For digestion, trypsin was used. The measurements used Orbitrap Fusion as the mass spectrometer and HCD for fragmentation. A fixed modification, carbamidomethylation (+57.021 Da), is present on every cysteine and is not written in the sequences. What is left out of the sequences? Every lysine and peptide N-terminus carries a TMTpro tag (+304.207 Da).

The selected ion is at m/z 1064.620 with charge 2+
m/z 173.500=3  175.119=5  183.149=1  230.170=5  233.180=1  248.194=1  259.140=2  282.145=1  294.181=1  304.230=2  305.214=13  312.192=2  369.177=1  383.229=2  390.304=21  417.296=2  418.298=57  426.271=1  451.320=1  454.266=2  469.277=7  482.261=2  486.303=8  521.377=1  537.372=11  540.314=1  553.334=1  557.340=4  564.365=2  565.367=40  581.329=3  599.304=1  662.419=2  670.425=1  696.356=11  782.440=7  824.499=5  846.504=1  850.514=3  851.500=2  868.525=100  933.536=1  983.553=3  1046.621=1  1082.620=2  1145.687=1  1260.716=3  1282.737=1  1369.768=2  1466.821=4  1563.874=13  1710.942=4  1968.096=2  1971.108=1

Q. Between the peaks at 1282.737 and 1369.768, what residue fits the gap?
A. Difference 87.031, in line with serine (S) (residue mass 87.032).

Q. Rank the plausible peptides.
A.
1) LFPPSSLVDPTLAPLTR (confidence 99%)

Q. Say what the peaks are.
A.
868.525,y8+
418.298,b1+
565.367,b2+
390.304,a1+
1563.874,y15+
305.214,tag ion
537.372,a2+
486.303,y4+
469.277,y4-NH3+
782.440,y15++
175.119,y1+
1710.942,y16+
557.340,y5+
1466.821,y14+
1260.716,b9+
850.514,y8-H2O+
983.553,y9+
581.329,internal PPSSLV
482.261,internal PPSSL
312.192,internal PTL
1369.768,y13+
851.500,y8-NH3+
259.140,y2-NH3+
1082.620,y10+
662.419,b3+
383.229,internal PTLA
670.425,y6+
1282.737,y12+
599.304,internal PSSLVD
540.314,y5-NH3+
294.181,internal PTL-H2O
1046.621,b7+
933.536,b6+
369.177,internal PPSS
282.145,internal PPS
1145.687,b8+
846.504,b5+

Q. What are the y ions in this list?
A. y1, y4, y5, y6, y8, y9, y10, y12, y13, y14, y15 and y16.